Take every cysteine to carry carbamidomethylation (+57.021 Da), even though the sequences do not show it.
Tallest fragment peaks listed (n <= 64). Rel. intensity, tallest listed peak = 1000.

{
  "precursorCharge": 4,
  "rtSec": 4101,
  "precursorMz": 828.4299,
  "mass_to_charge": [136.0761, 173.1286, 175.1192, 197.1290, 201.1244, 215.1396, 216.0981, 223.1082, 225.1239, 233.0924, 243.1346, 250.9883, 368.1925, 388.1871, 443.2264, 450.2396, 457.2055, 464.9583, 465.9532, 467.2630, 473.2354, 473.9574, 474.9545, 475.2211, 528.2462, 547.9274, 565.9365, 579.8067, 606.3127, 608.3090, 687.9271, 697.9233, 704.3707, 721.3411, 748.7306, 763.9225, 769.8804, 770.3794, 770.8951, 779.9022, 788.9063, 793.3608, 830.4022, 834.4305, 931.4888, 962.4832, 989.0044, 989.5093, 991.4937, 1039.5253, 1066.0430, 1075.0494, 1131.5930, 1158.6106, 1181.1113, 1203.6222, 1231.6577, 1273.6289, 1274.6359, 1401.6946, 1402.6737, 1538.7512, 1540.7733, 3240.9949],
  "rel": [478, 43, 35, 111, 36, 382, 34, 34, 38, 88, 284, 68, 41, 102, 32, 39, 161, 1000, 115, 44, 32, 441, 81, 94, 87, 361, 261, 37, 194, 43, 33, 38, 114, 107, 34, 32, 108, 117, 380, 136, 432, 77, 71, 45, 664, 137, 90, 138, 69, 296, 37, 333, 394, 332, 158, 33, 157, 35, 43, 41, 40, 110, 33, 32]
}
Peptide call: ELYSAGNLTVLATDPLLHQDPVQLDFHFR at M+1
Certainty: highly likely
Mods: none; Calculated mass: 3308.6830 Da; Intensity explained: 56%; Cleavages seen: 17 of 28; Protein match: Ornithine decarboxylase antizyme 3 (OAZ3, Q9UMX2); Location: 98-126; Protein's organism: Homo sapiens; Measured neutral mass: 3309.690 Da (M+1 peak); Stretches of unproven order: E1-L2, Y3-L8, P15-L17, P21-V22, F26-F28
Annotated peaks: 175.1192 y1+, 606.3127 y4+, 721.3411 y5+, 834.4305 y6+, 962.4832 y7+, 1158.6106 y9+, 579.8067 y9++, 1273.6289 y10+, 1401.6946 y11+, 1538.7512 y12+, 769.8804 y12++, 931.4888 y15++, 989.0044 y16++, 1039.5253 y17++, 1075.0494 y18++, 1131.5930 y19++, 1181.1113 y20++, 1231.6577 y21++, 243.1346 b2+, 473.2354 y7-NH3++, 1066.0430 y18-H2O++, 225.1239 b2-H2O+, 388.1871 b3-H2O+, 475.2211 b4-H2O+, 830.4022 b8-H2O+, 215.1396 a2+, 173.1286 int TV-CO, 197.1290 int PV, 201.1244 int TV, 216.0981 int SAG, 704.3707 int PLLHQD, 136.0761 imm Y, 770.3794 y12++ iso1, 989.5093 y16++ iso1, 1274.6359 y10+ iso1

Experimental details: Species: Homo sapiens. Proteins were cut into peptides with trypsin. The peptide ions were fragmented by HCD.